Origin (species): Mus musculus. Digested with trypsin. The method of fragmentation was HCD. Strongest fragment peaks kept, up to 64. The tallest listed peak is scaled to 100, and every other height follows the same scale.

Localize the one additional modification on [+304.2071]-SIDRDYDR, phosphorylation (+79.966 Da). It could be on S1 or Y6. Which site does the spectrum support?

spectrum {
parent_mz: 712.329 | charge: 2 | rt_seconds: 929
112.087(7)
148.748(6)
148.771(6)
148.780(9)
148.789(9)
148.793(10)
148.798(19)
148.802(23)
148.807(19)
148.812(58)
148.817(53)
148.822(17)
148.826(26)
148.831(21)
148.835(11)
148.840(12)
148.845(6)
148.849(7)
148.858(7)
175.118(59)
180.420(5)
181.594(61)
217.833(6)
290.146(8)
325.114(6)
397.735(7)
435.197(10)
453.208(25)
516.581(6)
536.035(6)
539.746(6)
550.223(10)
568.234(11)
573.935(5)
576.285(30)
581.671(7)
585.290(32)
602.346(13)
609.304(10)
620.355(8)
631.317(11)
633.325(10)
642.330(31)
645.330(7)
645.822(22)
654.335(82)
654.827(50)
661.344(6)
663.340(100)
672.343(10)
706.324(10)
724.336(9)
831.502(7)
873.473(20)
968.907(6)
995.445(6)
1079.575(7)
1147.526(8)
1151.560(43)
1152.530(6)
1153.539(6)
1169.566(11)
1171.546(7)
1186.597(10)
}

It sits on S1: [+304.2071]-S[+79.9663]IDRDYDR. Fits S1, not Y6: y3 at 453.208, y4 at 568.234 and b2 at 585.290.

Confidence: very strong, 99%
Interpreted peaks: 663.340 prec-H3PO4²⁺, 175.118 y1, 1151.560 b7-H3PO4, 585.290 b2, 576.285 b7-H3PO4²⁺, 453.208 y3, 873.473 b5-H3PO4, 602.346 b3-H3PO4, 568.234 y4, 550.223 y4-H2O, 706.324 y5-H2O, 435.197 y3-H2O, 724.336 y5, 290.146 y2, 112.087 imm(R-NH3)